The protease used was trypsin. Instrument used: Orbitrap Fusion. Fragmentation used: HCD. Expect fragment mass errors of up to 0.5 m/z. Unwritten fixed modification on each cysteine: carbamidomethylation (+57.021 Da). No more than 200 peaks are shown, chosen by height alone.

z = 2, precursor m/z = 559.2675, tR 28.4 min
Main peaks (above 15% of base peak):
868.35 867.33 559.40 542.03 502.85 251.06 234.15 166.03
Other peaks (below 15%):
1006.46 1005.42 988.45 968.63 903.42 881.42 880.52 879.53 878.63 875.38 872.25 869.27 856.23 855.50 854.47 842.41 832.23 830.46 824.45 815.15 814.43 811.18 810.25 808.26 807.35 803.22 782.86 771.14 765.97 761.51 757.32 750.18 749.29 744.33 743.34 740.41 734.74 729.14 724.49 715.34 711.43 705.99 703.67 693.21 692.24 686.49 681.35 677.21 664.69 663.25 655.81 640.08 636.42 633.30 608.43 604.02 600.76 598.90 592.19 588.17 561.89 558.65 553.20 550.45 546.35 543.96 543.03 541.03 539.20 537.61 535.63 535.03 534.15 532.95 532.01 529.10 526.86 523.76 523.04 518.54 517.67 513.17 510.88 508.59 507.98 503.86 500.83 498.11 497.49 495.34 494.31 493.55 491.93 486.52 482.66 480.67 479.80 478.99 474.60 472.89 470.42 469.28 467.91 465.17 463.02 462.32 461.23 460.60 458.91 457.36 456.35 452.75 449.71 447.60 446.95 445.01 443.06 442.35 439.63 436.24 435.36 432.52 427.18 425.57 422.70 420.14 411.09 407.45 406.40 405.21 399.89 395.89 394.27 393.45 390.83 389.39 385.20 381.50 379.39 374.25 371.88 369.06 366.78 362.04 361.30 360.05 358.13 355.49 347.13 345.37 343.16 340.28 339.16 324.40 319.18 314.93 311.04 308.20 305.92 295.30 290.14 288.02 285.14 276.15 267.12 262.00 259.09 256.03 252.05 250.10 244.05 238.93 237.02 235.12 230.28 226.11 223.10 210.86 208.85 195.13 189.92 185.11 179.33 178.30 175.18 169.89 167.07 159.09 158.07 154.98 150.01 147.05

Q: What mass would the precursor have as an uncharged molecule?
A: 1116.520 Da, obtained as 2 × (m/z − 1.00728).

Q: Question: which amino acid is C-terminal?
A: Arginine (R)

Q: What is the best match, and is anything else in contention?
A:
  IHGFEEETR	secure, 99%

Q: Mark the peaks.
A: [(158.07, "y1-NH3"), (175.18, "y1"), (223.10, "a2"), (234.15, "b2-NH3"), (251.06, "b2"), (276.15, "y2"), (308.20, "b3"), (405.21, "y3"), (406.40, "y3 iso1"), (502.85, "y8++"), (534.15, "y4"), (550.45, "prec-H2O++"), (663.25, "y5"), (810.25, "y6"), (811.18, "y6 iso1"), (842.41, "b7"), (867.33, "y7"), (868.35, "y7 iso1")]